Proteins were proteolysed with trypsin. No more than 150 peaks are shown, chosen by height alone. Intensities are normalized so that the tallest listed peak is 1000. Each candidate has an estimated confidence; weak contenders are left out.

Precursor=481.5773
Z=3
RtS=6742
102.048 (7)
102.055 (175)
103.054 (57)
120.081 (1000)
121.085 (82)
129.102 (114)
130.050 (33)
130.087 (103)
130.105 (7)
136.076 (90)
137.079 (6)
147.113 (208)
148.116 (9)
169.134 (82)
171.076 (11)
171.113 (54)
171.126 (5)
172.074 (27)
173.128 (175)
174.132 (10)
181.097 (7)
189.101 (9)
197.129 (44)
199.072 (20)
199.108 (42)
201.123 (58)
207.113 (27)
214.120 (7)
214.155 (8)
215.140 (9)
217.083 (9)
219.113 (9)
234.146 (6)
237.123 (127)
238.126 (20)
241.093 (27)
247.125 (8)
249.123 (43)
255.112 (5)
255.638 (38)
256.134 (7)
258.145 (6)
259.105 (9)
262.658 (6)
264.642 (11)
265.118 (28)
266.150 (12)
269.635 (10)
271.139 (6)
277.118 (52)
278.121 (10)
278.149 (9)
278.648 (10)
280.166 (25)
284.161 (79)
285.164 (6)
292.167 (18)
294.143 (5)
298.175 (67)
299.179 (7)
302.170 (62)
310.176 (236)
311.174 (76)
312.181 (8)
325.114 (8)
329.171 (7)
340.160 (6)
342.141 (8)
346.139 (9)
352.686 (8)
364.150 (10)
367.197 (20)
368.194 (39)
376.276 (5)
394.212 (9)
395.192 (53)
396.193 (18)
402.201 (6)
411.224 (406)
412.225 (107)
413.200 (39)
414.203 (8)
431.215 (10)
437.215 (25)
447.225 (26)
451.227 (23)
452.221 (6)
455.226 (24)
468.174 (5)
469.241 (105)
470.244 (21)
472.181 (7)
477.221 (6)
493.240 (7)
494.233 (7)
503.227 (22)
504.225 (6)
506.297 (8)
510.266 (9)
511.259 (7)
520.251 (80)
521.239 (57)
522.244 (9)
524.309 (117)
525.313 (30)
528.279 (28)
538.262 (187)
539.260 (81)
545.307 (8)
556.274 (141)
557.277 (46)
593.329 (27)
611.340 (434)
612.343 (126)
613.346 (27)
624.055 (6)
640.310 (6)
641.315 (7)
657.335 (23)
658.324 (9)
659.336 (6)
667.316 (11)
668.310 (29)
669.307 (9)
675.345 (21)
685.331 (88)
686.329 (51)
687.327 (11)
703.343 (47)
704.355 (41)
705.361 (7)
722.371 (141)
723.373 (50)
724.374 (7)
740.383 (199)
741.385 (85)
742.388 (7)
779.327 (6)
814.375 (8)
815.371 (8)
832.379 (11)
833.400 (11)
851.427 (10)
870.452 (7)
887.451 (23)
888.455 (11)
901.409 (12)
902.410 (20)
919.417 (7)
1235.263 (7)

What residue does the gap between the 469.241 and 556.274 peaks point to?
The observed gap, 87.033, agrees with the residue mass of serine (S), 87.032.

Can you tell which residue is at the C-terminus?
That is lysine (K).

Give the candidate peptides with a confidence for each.
TPVNGSFESITYK (secure, 99%)

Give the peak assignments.
120.08 -> immonium F, 611.34 -> y5, 411.22 -> y3, 310.18 -> y2, 147.11 -> y1, 740.38 -> y6, 538.26 -> b6-18, 102.06 -> immonium E, 173.13 -> internal SI-28, 556.27 -> b6, 722.37 -> y6-18, 237.12 -> internal TY-28, 612.34 -> y5 iso1, 524.31 -> y4, 129.10 -> y1-18, 412.23 -> y3 iso1, 469.24 -> b5, 130.09 -> y1-17, 136.08 -> immonium Y, 685.33 -> b7-18, 741.39 -> y6 iso1, 169.13 -> internal PV-28, 121.09 -> immonium F iso1, 284.16 -> internal SIT-18, 311.17 -> internal PVN, 298.18 -> b3, 302.17 -> internal SIT, 201.12 -> internal SI, 171.11 -> a2, 395.19 -> b4-17, 277.12 -> internal FE, 686.33 -> b7-18 iso1, 723.37 -> y6-18 iso1, 703.34 -> b7, 557.28 -> b6 iso1, 197.13 -> internal PV, 249.12 -> internal FE-28, 199.11 -> b2, 368.19 -> internal PVNG, 525.31 -> y4 iso1, 528.28 -> a6, 265.12 -> internal TY, 613.35 -> y5 iso2, 241.09 -> internal NGS-18, 172.07 -> internal NG, 593.33 -> y5-18, 280.17 -> b3-18, 455.23 -> internal PVNGS, 451.23 -> b5-18, 887.45 -> y7, 675.35 -> a7, 470.24 -> b5 iso1, 238.13 -> internal TY-28 iso1, 199.07 -> internal ES-18, 292.17 -> y2-18, 396.19 -> b4-17 iso1, 901.41 -> b9-18, 832.38 -> b8, 888.46 -> y7 iso1, 687.33 -> b7-18 iso2, 431.22 -> internal ESIT, 174.13 -> internal SI-28 iso1, 278.12 -> internal FE iso1, 364.15 -> internal SFE, 215.14 -> internal IT, 394.21 -> b4-18, 259.11 -> internal NGS, 217.08 -> internal ES, 148.12 -> y1 iso1, 346.14 -> internal SFE-18, 506.30 -> y4-18, 814.38 -> b8-18, 312.18 -> internal PVN iso1, 214.12 -> internal VN, 130.11 -> y1-18 iso1, 181.10 -> b2-18, 724.37 -> y6-18 iso2, 299.18 -> b3 iso1, 742.39 -> y6 iso2, 919.42 -> b9, 271.14 -> internal VNG, 137.08 -> immonium Y iso1, 262.66 -> y4^2, 285.16 -> internal SIT-18 iso1